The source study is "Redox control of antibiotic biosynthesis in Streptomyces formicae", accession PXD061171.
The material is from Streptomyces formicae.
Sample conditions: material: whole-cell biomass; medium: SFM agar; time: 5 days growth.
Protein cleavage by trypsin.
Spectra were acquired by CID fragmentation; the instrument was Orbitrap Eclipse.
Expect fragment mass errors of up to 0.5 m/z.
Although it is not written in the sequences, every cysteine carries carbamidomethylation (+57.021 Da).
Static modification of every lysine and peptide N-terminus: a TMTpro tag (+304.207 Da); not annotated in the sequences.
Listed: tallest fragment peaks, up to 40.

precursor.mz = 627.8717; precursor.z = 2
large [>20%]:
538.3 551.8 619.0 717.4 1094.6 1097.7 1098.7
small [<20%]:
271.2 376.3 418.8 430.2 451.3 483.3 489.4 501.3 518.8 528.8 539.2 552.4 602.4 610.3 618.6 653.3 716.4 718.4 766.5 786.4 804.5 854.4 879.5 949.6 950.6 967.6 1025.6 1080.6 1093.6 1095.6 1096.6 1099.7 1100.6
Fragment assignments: y2-NH3 271.2, b1 376.3, y3 451.3, b2 489.4, y4 538.3, y4 M+1 539.2, b3 602.4, p-H2O 2+ 619.0, y5 653.3, b4 717.4, b4 M+1 718.4, y6 766.5, b5-H2O 786.4, b5 804.5, y7 879.5, b6-H2O 949.6, b6-NH3 950.6, b6 967.6, b7 1080.6
Likeliest peptide: ALLDSYLR (99%)
Modifications: only the fixed ones | Molecular formula: C51[13C]7H96N12[15N]2O16 | Calculated monoisotopic mass: 1253.7304 Da | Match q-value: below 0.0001 | Source protein: UL36 very large tegument protein (KY5_6700, A0A291QJH9) | Order not shown by the fragments: none